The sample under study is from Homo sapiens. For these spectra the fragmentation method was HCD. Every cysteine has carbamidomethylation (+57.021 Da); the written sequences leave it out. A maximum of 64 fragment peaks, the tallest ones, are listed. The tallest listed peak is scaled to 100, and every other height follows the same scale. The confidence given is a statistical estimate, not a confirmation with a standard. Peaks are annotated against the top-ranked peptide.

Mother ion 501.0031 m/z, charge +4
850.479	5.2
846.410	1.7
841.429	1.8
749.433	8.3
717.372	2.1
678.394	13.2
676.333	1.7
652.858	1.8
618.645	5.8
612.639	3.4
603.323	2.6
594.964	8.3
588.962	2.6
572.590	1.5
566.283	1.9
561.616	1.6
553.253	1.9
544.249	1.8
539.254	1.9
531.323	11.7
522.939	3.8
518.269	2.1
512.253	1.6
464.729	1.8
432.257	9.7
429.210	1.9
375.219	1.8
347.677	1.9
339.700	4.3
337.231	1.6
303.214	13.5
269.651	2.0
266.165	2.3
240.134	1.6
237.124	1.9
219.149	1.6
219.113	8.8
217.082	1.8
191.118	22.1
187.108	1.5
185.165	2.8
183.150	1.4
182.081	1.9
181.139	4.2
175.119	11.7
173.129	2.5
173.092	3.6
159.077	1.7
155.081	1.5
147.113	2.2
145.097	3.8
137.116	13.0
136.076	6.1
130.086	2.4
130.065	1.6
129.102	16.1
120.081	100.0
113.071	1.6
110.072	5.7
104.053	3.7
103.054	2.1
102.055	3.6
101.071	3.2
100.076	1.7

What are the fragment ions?
mz,ion
120.08,imm. F
191.12,a2
303.21,y2
678.39,y5
175.12,y1
531.32,y4
432.26,y3
219.11,b2
749.43,y6
594.96,y15+++
618.65,y16+++
850.48,y7
339.70,y5++
522.94,y13+++
145.10,int AT-CO
104.05,imm. M
173.09,int AT
102.06,imm. E
266.17,y4++
217.08,int TD
375.22,y6++
841.43,y14++
155.08,int AT-H2O

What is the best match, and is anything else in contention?
FATDDRKEGMTAFVEKR, 99%

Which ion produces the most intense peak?
m/z: 120.081 | Ion: imm. F | Description: the immonium ion of phenylalanine